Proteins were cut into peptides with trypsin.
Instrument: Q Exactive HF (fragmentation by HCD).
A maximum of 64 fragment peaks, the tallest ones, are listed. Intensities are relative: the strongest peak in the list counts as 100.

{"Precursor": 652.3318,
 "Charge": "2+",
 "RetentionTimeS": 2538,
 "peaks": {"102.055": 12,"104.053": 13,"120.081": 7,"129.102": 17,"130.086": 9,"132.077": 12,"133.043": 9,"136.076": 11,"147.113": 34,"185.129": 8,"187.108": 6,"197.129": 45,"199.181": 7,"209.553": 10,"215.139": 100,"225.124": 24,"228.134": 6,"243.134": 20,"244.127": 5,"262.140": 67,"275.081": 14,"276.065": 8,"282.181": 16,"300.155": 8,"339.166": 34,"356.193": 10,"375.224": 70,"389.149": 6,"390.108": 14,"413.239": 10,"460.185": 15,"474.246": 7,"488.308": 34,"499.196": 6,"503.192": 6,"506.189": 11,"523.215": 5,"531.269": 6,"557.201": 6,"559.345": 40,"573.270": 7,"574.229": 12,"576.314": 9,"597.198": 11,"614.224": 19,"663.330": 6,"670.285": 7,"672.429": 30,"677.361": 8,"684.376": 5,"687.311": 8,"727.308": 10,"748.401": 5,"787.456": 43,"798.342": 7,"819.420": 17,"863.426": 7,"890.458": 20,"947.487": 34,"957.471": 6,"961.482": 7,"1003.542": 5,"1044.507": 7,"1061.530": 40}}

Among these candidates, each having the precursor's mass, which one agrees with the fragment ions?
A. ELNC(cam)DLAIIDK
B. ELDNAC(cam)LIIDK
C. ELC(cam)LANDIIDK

It's A: ELNC(cam)DLAIIDK. Matched b and y ions: 12 for A, 7 for B and 7 for C.

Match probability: 0.99
Marked peaks:
102.055	a1
129.102	y1-H2O
130.086	y1-NH3
133.043	imm. C(cam)
147.113	y1
185.129	internal-LA
215.139	a2
225.124	b2-H2O
228.134	internal-LN
243.134	b2
244.127	y2-H2O
262.140	y2
275.081	internal-NC(cam)
276.065	internal-C(cam)D
300.155	internal-DLA
339.166	b3-H2O
375.224	y3
389.149	internal-C(cam)DL
390.108	internal-NC(cam)D
413.239	internal-DLAI
460.185	internal-C(cam)DLA
474.246	y8++
488.308	y4
499.196	b4-H2O
503.192	internal-LNC(cam)D
531.269	y9++
559.345	y5
614.224	b5-H2O
672.429	y6
727.308	b6-H2O
787.456	y7
798.342	b7-H2O
947.487	y8
1044.507	y9-NH3
1061.530	y9
Looks chimeric with: KPDVIMYGGMDATGGPFAK/3 at m/z 652.32, with y6 576.314, y7 677.361, b6 684.376, y8 748.401, y9 863.426, b9 961.482